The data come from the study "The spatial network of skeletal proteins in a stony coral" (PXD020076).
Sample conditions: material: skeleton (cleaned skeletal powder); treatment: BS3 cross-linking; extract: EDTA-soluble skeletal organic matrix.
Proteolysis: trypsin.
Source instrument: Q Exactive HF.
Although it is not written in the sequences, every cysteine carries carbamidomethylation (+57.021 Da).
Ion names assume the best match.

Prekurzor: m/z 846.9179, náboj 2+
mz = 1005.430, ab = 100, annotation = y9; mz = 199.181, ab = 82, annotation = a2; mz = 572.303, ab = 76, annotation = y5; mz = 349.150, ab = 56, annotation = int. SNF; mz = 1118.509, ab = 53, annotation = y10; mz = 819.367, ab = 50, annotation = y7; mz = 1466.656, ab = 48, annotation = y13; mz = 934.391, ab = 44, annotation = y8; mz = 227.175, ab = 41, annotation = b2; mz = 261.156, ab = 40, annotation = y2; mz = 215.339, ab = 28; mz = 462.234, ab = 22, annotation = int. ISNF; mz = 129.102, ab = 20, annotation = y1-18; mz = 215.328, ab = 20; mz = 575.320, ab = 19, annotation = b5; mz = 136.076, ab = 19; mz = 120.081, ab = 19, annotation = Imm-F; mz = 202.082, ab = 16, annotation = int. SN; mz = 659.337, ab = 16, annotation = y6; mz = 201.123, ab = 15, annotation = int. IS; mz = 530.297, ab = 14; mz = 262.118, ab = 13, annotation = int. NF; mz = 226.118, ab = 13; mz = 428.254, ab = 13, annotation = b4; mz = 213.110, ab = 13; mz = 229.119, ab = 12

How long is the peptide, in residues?
Its length is 15 residues.

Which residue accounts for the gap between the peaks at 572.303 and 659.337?
The interval measures 87.034 and matches serine (S), residue mass 87.032.

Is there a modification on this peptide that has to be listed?
No, nothing to report.

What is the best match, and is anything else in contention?
LISNFLADCSPDVNK - 99%

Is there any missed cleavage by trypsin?
No missed cleavages.